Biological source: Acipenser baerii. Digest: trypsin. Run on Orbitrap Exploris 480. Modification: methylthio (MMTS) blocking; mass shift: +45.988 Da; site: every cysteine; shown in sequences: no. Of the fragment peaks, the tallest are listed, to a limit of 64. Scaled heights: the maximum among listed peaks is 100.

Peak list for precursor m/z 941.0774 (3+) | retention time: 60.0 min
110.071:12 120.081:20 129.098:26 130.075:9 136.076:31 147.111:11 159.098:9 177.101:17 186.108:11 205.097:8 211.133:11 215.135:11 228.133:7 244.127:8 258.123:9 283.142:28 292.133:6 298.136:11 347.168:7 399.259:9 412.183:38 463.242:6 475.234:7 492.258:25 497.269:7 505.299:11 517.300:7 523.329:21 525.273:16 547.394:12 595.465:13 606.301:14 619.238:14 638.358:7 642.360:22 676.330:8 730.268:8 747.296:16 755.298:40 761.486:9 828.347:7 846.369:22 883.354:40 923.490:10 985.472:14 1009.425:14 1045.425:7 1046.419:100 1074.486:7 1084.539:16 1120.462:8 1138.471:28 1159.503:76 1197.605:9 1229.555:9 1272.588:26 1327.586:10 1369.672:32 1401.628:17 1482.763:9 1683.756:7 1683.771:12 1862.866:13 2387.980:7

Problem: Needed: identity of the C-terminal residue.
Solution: R, that is, arginine.

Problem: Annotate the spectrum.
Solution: 136.076 = imm(Y) | 228.133 = b2 | 283.142 = internal-PGQ | 412.183 = internal-EPGQ | 475.234 = y4-NH3 | 492.258 = y4 | 606.301 = y5 | 619.238 = b5 | 730.268 = b6-NH3 | 747.296 = b6 | 755.298 = y6 | 828.347 = b7-H2O | 846.369 = b7 | 883.354 = y7 | 1009.425 = b8 | 1046.419 = y8 | 1120.462 = b9-H2O | 1138.471 = b9 | 1159.503 = y9 | 1272.588 = y10 | 1401.628 = y11 | 1683.756 = y14

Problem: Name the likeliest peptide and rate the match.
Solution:
1. VQDEM[+15.9949]QVYEPGQEIIYQCNPGYR [almost certain, 99%]
Likely co-fragmented peptide: LITAIGDIVNNDPVVGDR, charge 2, m/z 941.01; its peaks: 347.168 = y3 | 399.259 = b4 | 642.360 = y6 | 985.472 = y9 | 1084.539 = y10 | 1369.672 = y13 | 1482.763 = y14